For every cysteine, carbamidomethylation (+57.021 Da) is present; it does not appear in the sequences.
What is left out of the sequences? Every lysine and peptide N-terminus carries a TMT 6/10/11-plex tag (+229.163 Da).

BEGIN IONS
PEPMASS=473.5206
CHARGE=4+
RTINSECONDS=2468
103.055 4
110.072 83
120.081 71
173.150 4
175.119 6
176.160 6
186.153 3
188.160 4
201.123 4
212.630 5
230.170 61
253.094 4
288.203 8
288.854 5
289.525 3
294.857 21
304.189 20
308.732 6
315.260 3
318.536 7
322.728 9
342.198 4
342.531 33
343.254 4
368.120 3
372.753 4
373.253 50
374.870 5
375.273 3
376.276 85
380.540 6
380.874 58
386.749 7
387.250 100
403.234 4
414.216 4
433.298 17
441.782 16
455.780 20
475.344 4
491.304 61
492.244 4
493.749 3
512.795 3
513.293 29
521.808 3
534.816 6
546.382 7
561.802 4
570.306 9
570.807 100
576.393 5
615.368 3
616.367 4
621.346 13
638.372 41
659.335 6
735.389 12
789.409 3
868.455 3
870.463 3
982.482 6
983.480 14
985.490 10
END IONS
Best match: GKEHDDIFDK [99%]
Modified residues: only the fixed ones; Elemental formula: C76[13C]12H138N17[15N]3O25; Calculated monoisotopic mass: 1890.0456 Da; Precursor mass error: +4.1 ppm; Bond coverage: 8 of 9; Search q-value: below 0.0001; Precursor neutral mass: 1890.053 Da; Residues the ladder does not order: G1-K2
Labelled peaks: 376.276 [y1], 491.304 [y2], 638.372 [y3], 322.728 [b2++], 387.250 [b3++], 455.780 [b4++], 304.189 [b4+++], 513.293 [b5++], 342.531 [b5+++], 570.807 [b6++], 380.874 [b6+++], 621.346 [y3-NH3], 561.802 [b6-H2O++], 253.094 [internal-HD], 368.120 [internal-HDD], 110.072 [immonium H], 120.081 [immonium F], 230.170 [tag ion]

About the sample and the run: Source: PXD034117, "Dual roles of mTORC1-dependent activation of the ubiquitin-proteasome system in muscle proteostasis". Taxon: Mus musculus. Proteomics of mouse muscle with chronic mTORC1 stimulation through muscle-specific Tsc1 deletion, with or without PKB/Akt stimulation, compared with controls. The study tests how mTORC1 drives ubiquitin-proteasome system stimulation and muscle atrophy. Digestion protease: trypsin. The mass spectrometer was Q Exactive HF.